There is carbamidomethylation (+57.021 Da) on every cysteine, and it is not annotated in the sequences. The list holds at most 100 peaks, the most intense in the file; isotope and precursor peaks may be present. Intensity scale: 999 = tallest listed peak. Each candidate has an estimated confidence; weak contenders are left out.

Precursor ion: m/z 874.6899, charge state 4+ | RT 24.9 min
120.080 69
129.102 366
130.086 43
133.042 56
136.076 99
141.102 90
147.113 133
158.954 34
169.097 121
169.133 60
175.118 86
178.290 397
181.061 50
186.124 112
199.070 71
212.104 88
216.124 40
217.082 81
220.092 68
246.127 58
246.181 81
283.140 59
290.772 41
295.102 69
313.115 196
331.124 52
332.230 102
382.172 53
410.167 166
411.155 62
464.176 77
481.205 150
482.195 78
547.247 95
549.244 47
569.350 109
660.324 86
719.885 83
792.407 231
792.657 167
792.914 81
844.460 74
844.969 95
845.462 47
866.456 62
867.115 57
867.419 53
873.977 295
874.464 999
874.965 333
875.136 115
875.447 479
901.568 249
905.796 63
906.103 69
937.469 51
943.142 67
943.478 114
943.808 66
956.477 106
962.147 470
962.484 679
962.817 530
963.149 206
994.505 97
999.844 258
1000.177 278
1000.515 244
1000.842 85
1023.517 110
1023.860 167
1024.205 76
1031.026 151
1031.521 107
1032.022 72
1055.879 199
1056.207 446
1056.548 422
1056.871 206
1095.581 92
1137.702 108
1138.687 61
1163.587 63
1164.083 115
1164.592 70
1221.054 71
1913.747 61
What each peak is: y1-H2O at 129.102, y1-NH3 at 130.086, C(cam) immonium at 133.042, Y immonium at 136.076, internal-PA-CO at 141.102, y1 at 147.113, internal-PA at 169.097, internal-KG at 186.124, b2-H2O at 199.070, internal-NP at 212.104, b2 at 217.082, internal-NPA at 283.140, b3-H2O at 313.115, b3 at 331.124, y3 at 332.230, b4-H2O at 410.167, b4-NH3 at 411.155, b5-H2O at 481.205, b5-NH3 at 482.195, y10²⁺ at 569.350, y14²⁺ at 844.460, y14²⁺ isotope at 844.969, y22³⁺ at 867.115, y8 at 901.568, y24³⁺ at 943.142, y24³⁺ isotope at 943.478, y24³⁺ 2nd isotope at 943.808, y25³⁺ at 962.147, y25³⁺ isotope at 962.484, y25³⁺ 2nd isotope at 962.817, y25³⁺ 3rd isotope at 963.149, y26³⁺ at 999.844, y26³⁺ isotope at 1000.177, y26³⁺ 2nd isotope at 1000.515, y26³⁺ 3rd isotope at 1000.842, y27³⁺ at 1023.517, y27³⁺ isotope at 1023.860, y18²⁺ at 1031.026, y18²⁺ isotope at 1031.521, y18²⁺ 2nd isotope at 1032.022, y28³⁺ at 1055.879, y28³⁺ isotope at 1056.207, y28³⁺ 2nd isotope at 1056.548, y10 at 1137.702, y20²⁺ at 1163.587, y20²⁺ isotope at 1164.083, y20²⁺ 2nd isotope at 1164.592
Possible sequences:
  ESNPALGIDCLHKGSNDMQYQHVIETLIGKK | probable
Formula: C150H243N43O49S2; Error: +0.5 ppm; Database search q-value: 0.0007; Taxon: Mus musculus; Neutral mass: 3494.730 Da

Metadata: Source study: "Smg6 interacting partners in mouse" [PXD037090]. This one is from Mus musculus. Sample conditions: material: chromatoid body from testis; genotype: control (Smg6 floxed, Ngn3-Cre negative); extract: DDX4 immunoprecipitation (chromatoid body isolation). Digestion: trypsin. Fragmentation: HCD; instrument: LTQ Orbitrap Elite.